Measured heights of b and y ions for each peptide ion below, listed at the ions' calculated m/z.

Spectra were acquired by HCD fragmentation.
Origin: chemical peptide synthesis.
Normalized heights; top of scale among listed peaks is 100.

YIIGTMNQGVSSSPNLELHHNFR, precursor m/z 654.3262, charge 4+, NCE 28
175.119 3 y1
277.155 28 b2
287.148 2 y4++
322.187 1 y2
355.678 1 y5++
390.239 4 b3
412.220 1 y6++
426.223 5 y10+++
436.230 4 y3
447.260 1 b4
455.234 3 y11+++
513.255 2 y13+++
533.283 2 y8++
548.308 5 b5
573.289 9 y4
590.305 3 y9++
638.831 41 y10++
679.348 3 b6
682.347 18 y11++
710.348 6 y5
725.863 25 y12++
769.379 100 y13++
780.050 8 y21+++
793.391 3 b7
818.913 13 y14++
823.432 5 y6
847.424 27 y15++
911.453 2 y16++
921.450 2 b8
952.475 3 y7
968.475 3 y17++
978.471 9 b9
1276.655 2 y10

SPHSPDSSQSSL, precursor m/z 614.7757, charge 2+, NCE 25
132.102 22 y1
219.134 100 y2
306.166 58 y3
322.151 8 b3
409.183 14 b4
434.225 11 y4
462.196 31 b9++
505.712 55 b10++
521.257 6 y5
549.228 43 b11++
608.289 8 y6
621.263 11 b6
708.295 14 b7
795.327 28 b8
820.368 10 y8
907.400 7 y9
923.385 95 b9
1010.417 91 b10
1097.449 23 b11

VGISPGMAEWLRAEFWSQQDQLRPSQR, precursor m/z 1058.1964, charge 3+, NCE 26
175.119 18 y1
322.185 5 y5++
357.213 8 b4
442.757 100 y7++
487.262 18 y4
838.419 12 y13++
1141.571 5 b11
1166.091 9 y18++
1343.663 11 b23++
1408.688 8 y23++
1435.706 6 b25++
1452.204 9 y24++
1499.735 10 b26++

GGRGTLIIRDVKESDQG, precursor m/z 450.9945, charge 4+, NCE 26
115.050 4 b2
271.151 5 b3
271.656 10 b6++
384.740 6 b8++
429.220 33 b5
494.951 13 b14+++
520.304 46 b10++
533.293 100 b15+++
542.305 82 b6
562.976 10 y15+++
569.838 27 b11++
573.791 27 y10++
575.980 7 b16+++
630.333 29 y11++
655.389 7 b7

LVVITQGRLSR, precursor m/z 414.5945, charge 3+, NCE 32
175.119 6 y1
213.160 16 b2
262.151 1 y2
294.682 1 y5++
312.228 1 b3
358.712 1 y6++
375.235 2 y3
409.236 15 y7++
465.778 29 y8++
515.312 100 y9++
564.846 17 y10++
588.358 1 y5
716.416 1 y6
817.464 3 y7
930.548 1 y8

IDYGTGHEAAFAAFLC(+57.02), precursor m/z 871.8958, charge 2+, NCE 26
179.048 94 y1
229.118 2 b2
292.133 100 y2
392.182 1 b3
439.201 23 y3
508.228 2 b10++
510.238 7 y4
581.275 4 y5
581.762 9 b11++
617.280 39 b12++
652.799 39 b13++
726.333 7 b14++
728.344 2 y6
744.331 4 b7
782.875 1 b15++
799.381 1 y7
873.374 9 b8
944.411 11 b9
999.460 1 y9
1015.448 20 b10
1162.516 20 b11
1193.541 1 y11
1233.553 26 b12
1294.589 1 y12
1304.591 62 b13
1351.610 1 y13
1451.659 41 b14
1564.743 12 b15